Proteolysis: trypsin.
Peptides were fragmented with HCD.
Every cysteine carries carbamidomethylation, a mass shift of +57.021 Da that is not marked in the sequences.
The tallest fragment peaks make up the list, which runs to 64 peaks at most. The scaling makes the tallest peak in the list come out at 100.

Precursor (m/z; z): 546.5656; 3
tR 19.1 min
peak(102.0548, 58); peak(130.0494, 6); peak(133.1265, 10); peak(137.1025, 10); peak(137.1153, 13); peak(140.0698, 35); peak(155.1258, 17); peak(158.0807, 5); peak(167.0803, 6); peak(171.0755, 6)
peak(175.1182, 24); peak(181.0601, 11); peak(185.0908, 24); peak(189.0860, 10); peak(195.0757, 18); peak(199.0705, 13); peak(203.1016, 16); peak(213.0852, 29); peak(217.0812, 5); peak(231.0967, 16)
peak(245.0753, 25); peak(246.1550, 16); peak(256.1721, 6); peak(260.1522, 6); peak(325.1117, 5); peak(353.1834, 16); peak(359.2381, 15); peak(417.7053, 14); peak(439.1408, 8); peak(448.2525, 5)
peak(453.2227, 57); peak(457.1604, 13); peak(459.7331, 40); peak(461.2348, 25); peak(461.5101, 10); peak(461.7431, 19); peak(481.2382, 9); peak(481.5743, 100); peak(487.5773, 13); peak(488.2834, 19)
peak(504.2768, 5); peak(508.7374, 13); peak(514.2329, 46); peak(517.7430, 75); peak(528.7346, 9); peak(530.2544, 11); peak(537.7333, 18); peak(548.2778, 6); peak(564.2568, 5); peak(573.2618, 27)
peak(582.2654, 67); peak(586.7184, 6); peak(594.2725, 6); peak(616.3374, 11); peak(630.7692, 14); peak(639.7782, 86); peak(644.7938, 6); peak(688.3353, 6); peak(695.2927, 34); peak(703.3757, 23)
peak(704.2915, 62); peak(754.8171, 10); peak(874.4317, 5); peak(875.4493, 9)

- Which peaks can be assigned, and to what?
  175.1182	y1
260.1522	y4(2+)
353.1834	y6(2+)
417.7053	y7(2+)
453.2227	y8(2+)
517.7430	y9(2+)
582.2654	y10(2+)
639.7782	y11(2+)
754.8171	y13(2+)
231.0967	b2
688.3353	y6-NH3
508.7374	y9-H2O(2+)
573.2618	y10-H2O(2+)
630.7692	y11-H2O(2+)
695.2927	y12-H2O(2+)
213.0852	b2-H2O
102.0548	a1
203.1016	a2
171.0755	int TS-H2O
189.0860	int TS
217.0812	int ED-CO
245.0753	int ED

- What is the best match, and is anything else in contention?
  ETEDEEAEADRTSR
Confidence: high
Could also be: none close

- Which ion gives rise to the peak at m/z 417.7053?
  Ion y7(2+) is the peak at m/z 417.7053: the last 7 residues (EADRTSR), charge 2+.

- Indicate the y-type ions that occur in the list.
  y1, y4, y6, y7, y8, y9, y10, y11 and y13.

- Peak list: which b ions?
  b2.

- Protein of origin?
  Apolipoprotein B receptor (APOBR, Q0VD83), residues 724 to 737.